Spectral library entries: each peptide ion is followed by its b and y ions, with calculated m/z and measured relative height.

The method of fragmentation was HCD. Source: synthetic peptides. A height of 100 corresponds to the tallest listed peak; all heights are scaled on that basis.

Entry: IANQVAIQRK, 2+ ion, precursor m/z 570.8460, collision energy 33
147.113 : 34% (y1);
185.128 : 22% (b2);
299.171 : 14% (b3);
421.764 : 5% (y7++);
427.230 : 10% (b4);
431.272 : 14% (y3);
478.785 : 28% (y8++);
514.304 : 26% (y9++);
526.298 : 5% (b5);
544.357 : 17% (y4);
615.394 : 100% (y5);
714.462 : 60% (y6);
842.521 : 22% (y7);
956.564 : 29% (y8);
1027.601 : 8% (y9)

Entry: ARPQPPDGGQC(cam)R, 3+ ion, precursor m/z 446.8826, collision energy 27
175.119 : 2% (y1);
227.132 : 7% (b4++);
228.146 : 8% (b2);
275.658 : 18% (b5++);
289.129 : 2% (y5++);
324.185 : 2% (b6++);
325.198 : 5% (b3);
335.150 : 4% (y2);
395.169 : 9% (y7++);
443.695 : 58% (y8++);
453.257 : 100% (b4);
463.208 : 4% (y3);
520.230 : 6% (y4);
550.310 : 2% (b5);
577.251 : 30% (y5);
692.278 : 28% (y6);
762.389 : 3% (b7);
789.331 : 41% (y7);
886.384 : 4% (y8)

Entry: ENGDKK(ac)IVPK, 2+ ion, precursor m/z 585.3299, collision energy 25
147.113 : 18% (y1);
244.093 : 4% (b2);
244.166 : 100% (y2);
343.234 : 11% (y3);
377.763 : 5% (y6++);
463.787 : 14% (y8++);
520.809 : 18% (y9++);
827.426 : 6% (b7);
926.494 : 52% (b8)

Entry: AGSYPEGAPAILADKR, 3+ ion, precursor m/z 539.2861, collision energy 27
129.066 : 2% (b2);
216.098 : 6% (b3);
303.214 : 8% (y2);
379.161 : 2% (b4);
442.272 : 4% (y8++);
489.278 : 3% (y4);
506.301 : 5% (y10++);
570.822 : 5% (y11++);
602.362 : 4% (y5);
619.349 : 100% (y12++);
700.880 : 5% (y13++);
744.396 : 2% (y14++);
772.907 : 1% (y15++);
883.536 : 14% (y8);
1011.595 : 4% (y10);
1140.637 : 1% (y11)

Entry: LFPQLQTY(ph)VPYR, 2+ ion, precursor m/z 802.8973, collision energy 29
175.119 : 2% (y1);
261.160 : 3% (b2);
435.235 : 10% (y3);
486.271 : 2% (b4);
534.303 : 3% (y4);
599.355 : 1% (b5);
624.295 : 1% (y9++);
672.821 : 100% (y10++);
746.355 : 5% (y11++);
777.333 : 6% (y5);
878.381 : 16% (y6);
1006.439 : 4% (y7);
1119.523 : 23% (y8);
1344.635 : 9% (y10)

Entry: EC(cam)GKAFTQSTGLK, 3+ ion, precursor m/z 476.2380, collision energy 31
147.113 : 34% (y1);
209.637 : 2% (y4++);
253.153 : 2% (y5++);
260.197 : 8% (y2);
290.081 : 5% (b2);
317.182 : 3% (y6++);
317.218 : 25% (y3);
367.706 : 5% (y7++);
418.266 : 28% (y4);
441.240 : 2% (y8++);
505.298 : 100% (y5);
569.317 : 29% (y11++);
584.259 : 2% (b11++);
633.357 : 53% (y6);
649.332 : 16% (y12++);
693.302 : 2% (b6);
734.404 : 31% (y7);
881.473 : 12% (y8);
952.510 : 18% (y9)

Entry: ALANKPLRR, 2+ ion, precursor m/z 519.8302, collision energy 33
175.119 : 100% (y1);
185.128 : 32% (b2);
256.166 : 10% (b3);
335.230 : 15% (y5++);
370.208 : 6% (b4);
392.251 : 16% (y6++);
427.770 : 33% (y7++);
484.312 : 18% (y8++);
498.303 : 4% (b5);
541.357 : 42% (y4);
669.452 : 10% (y5);
783.495 : 8% (y6);
854.532 : 10% (y7);
864.541 : 40% (b8)

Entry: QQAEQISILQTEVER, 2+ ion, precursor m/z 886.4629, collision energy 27
175.119 : 14% (y1);
257.124 : 18% (b2);
304.162 : 9% (y2);
328.162 : 9% (b3);
403.230 : 9% (y3);
457.204 : 14% (b4);
532.273 : 9% (y4);
633.320 : 18% (y5);
698.347 : 9% (b6);
761.379 : 23% (y6);
785.379 : 5% (b7);
874.463 : 50% (y7);
987.547 : 23% (y8);
1074.579 : 100% (y9);
1187.663 : 41% (y10);
1315.722 : 23% (y11);
1444.764 : 18% (y12);
1515.801 : 27% (y13)

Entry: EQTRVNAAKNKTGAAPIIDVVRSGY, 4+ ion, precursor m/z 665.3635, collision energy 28
182.081 : 12% (y1);
258.108 : 2% (b2);
326.135 : 1% (y3);
340.690 : 2% (y6++);
400.206 : 2% (b7++);
435.725 : 1% (b8++);
454.745 : 7% (y8++);
482.236 : 14% (y4);
511.287 : 1% (y9++);
514.278 : 5% (b15+++);
546.629 : 26% (b16+++);
556.794 : 2% (b10++);
559.814 : 21% (y10++);
581.304 : 44% (y5);
584.323 : 24% (b17+++);
614.326 : 1% (b5);
620.841 : 2% (b11++);
622.018 : 7% (b18+++);
659.362 : 3% (y13++);
660.360 : 30% (b19+++);
680.373 : 36% (y6);
682.376 : 2% (y20+++);
693.383 : 2% (b20+++);
728.369 : 1% (b6);
735.395 : 7% (b14++);
770.913 : 63% (b15++);
795.400 : 100% (y7);
799.406 : 3% (b7);
807.450 : 1% (b23+++);
819.440 : 3% (b16++);
826.458 : 5% (b24+++);
870.443 : 6% (b8);
875.982 : 70% (b17++);
908.484 : 56% (y8);
932.524 : 3% (b18++);
990.037 : 12% (b19++);
998.538 : 2% (b9);
1021.568 : 7% (y9);
1118.620 : 5% (y10)

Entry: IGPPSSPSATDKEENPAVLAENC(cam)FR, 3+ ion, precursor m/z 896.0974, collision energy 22
725.304 : 1% (y5);
796.341 : 2% (y6);
889.434 : 2% (b18++);
896.420 : 100% (y15++);
909.425 : 2% (y7);
945.976 : 1% (b19++);
1074.505 : 2% (y19++);
1210.063 : 2% (y22++)

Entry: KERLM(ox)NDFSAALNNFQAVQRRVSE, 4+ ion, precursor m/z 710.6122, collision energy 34
148.060 : 15% (y1);
235.092 : 3% (y2);
258.145 : 3% (b2);
264.169 : 1% (b4++);
337.686 : 4% (b5++);
358.200 : 2% (y9+++);
394.708 : 7% (b6++);
414.246 : 3% (b3);
452.221 : 64% (b7++);
472.767 : 3% (y8++);
490.262 : 7% (y4);
520.946 : 2% (y13+++);
525.755 : 18% (b8++);
527.330 : 3% (b4);
536.797 : 7% (y9++);
569.271 : 14% (b9++);
604.790 : 13% (b10++);
610.331 : 15% (y10++);
640.309 : 13% (b11++);
667.352 : 25% (y11++);
674.365 : 7% (b5);
696.851 : 2% (b12++);
724.374 : 81% (y12++);
774.422 : 2% (y6);
780.916 : 66% (y13++);
788.408 : 5% (b6);
816.434 : 87% (y14++);
851.953 : 75% (y15++);
861.435 : 2% (y22+++);
884.428 : 2% (b15++);
895.469 : 100% (y16++);
903.435 : 8% (b7);
904.449 : 12% (y23+++);
969.003 : 20% (y17++);
1026.516 : 4% (y18++);
1050.504 : 2% (b8);
1083.538 : 2% (y19++)

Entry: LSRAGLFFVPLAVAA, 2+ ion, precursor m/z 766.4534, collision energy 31
161.092 : 12% (y2);
260.160 : 6% (y3);
331.198 : 2% (y4);
357.224 : 1% (b3);
446.756 : 7% (b8++);
496.290 : 17% (b9++);
541.334 : 18% (y6);
544.816 : 26% (b10++);
598.367 : 3% (b6);
601.358 : 13% (b11++);
636.877 : 24% (b12++);
640.403 : 1% (y7);
686.411 : 3% (b13++);
745.436 : 6% (b7);
892.504 : 19% (b8);
991.572 : 100% (b9);
1201.709 : 8% (b11);
1272.746 : 27% (b12);
1371.815 : 6% (b13)

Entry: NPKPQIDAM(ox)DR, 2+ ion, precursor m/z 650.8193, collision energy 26
175.119 : 4% (y1);
212.103 : 8% (b2);
340.198 : 23% (b3);
481.224 : 4% (y8++);
508.218 : 8% (y4);
545.271 : 100% (y9++);
593.798 : 15% (y10++);
793.420 : 4% (b7);
961.441 : 88% (y8)

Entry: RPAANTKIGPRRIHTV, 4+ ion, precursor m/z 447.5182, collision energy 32
110.071 : 2% (imm. H);
118.086 : 2% (y1);
219.134 : 4% (y2);
254.161 : 7% (b2);
255.643 : 1% (b5++);
325.198 : 34% (b3);
356.193 : 1% (y3);
392.916 : 1% (y10+++);
396.235 : 30% (b4);
426.598 : 6% (y11+++);
426.756 : 1% (b8++);
439.770 : 2% (y7++);
440.265 : 3% (b12+++);
464.613 : 2% (y12+++);
468.280 : 22% (y8++);
469.277 : 3% (y4);
488.292 : 2% (y13+++);
510.278 : 27% (b5);
511.971 : 2% (y14+++);
523.646 : 3% (b14+++);
524.822 : 100% (y9++);
544.322 : 9% (y15+++);
557.329 : 5% (b15+++);
588.870 : 38% (y10++);
611.326 : 10% (b6);
639.394 : 30% (y11++);
696.415 : 12% (y12++);
731.934 : 3% (y13++);
739.421 : 1% (b7);
767.452 : 6% (y14++);
815.979 : 5% (y15++)